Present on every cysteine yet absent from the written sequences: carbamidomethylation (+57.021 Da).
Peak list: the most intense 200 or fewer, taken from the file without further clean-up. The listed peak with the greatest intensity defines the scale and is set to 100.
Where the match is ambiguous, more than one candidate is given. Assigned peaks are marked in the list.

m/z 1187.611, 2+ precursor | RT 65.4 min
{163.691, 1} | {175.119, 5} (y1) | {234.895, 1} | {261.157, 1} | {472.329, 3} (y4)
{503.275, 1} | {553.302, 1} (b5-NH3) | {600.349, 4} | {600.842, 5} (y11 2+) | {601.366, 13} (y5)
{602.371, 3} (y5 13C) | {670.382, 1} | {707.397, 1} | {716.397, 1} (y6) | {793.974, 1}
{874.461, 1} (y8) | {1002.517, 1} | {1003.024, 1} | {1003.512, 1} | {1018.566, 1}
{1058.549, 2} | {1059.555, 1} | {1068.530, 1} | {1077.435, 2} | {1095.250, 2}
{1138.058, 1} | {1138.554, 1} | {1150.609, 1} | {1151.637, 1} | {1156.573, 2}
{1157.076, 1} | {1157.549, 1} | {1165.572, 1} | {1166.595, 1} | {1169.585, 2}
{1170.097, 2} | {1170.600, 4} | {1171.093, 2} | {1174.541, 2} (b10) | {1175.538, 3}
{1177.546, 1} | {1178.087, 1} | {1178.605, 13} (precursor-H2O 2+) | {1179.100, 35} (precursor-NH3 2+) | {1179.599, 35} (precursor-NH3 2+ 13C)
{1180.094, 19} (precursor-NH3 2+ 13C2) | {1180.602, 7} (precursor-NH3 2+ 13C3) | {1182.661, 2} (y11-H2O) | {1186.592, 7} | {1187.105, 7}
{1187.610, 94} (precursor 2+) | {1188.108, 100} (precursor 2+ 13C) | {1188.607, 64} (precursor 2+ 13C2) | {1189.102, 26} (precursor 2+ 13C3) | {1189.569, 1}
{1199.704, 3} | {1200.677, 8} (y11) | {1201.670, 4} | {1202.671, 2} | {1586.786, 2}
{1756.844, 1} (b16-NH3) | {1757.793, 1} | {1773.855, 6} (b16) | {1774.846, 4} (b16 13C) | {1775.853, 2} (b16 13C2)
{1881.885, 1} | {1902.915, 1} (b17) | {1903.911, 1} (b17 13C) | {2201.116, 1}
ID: QIQSLTCEVDGLRGTN[Deamidated]EALLR - probable, 90%
Calculated mass: 2373.1958 Da
Bonds covered: 6 of 20
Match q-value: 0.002
Precursor neutral mass: 2373.207 Da

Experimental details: Species listed for the study: Homo sapiens and Mus musculus. Sample conditions: strain: hiPSC-derived induced neurons; material: induced neurons; time: 3 weeks; extract: postsynaptic density fraction. The protease here was trypsin. Fragmentation by HCD; spectra measured on Q Exactive.